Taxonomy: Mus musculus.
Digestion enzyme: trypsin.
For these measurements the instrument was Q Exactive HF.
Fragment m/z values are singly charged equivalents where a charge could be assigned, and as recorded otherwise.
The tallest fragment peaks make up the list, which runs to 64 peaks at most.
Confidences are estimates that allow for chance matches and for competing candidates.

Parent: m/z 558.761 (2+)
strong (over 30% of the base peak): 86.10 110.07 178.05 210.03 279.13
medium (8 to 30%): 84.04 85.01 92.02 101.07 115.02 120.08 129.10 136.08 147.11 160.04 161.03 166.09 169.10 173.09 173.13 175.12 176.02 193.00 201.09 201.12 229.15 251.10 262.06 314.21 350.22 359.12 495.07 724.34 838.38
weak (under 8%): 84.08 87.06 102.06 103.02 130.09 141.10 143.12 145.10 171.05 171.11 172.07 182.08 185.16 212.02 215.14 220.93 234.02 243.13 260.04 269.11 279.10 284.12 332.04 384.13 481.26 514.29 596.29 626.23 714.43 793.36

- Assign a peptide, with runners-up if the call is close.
  VLHMDQNPY, probability 99%

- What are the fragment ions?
  y(1) +Y 182.08 | y(2) +P 279.13 | b(3) +VLH 350.22 | b(4) +M 481.26 | b(5) +D 596.29 | b(6) +Q 724.34 | b(7) +N 838.38 | a(2) 185.16 | internal HMD 384.13 | immonium Q-NH3 84.04 | immonium L/I 86.10 | immonium N 87.06 | immonium Q 101.07 | immonium H 110.07 | immonium Y 136.08